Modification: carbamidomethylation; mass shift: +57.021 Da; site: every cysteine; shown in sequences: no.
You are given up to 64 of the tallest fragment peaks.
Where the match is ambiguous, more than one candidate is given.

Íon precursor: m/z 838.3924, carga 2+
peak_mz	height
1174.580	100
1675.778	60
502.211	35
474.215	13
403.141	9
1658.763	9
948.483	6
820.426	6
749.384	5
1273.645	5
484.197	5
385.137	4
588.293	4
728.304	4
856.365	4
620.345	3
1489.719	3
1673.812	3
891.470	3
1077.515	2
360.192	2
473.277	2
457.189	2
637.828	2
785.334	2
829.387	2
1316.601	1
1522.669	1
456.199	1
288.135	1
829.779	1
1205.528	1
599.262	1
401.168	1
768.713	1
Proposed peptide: GETDVPEGAAEFIGQR 0.99
Molecular formula: C71H110N20O27
Precursor error: -8.8 ppm
Backbone bonds with an ion: 11 of 15
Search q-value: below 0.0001
Source protein: Chitin synthase (PDIGIT_LOCUS3280, A0A9W4U8R6)
Residues: 528-543
Peak assignments: y11+ 1174.58, precursor+ 1675.78, b5+ 502.21, a5+ 474.22, b4+ 403.14, y9+ 948.48, y7+ 820.43, y6+ 749.38, y12+ 1273.65, b5-H2O+ 484.20, b4-H2O+ 385.14, b7+ 728.30, b9+ 856.37, y5+ 620.35, y14+ 1489.72, y8+ 891.47, y10+ 1077.52, y3+ 360.19, y4+ 473.28, b8+ 785.33, precursor-H2O++ 829.39, b13+ 1316.60, b6+ 599.26

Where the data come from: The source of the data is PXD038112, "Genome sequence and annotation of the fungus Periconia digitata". The sample was obtained from Periconia digitata. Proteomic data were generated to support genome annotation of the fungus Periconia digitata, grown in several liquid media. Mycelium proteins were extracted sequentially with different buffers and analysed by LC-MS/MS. Sample conditions: strain: Y3 (CNCM I-4278); material: mycelium. Protease used: trypsin. Mass spectrometer used: timsTOF Pro.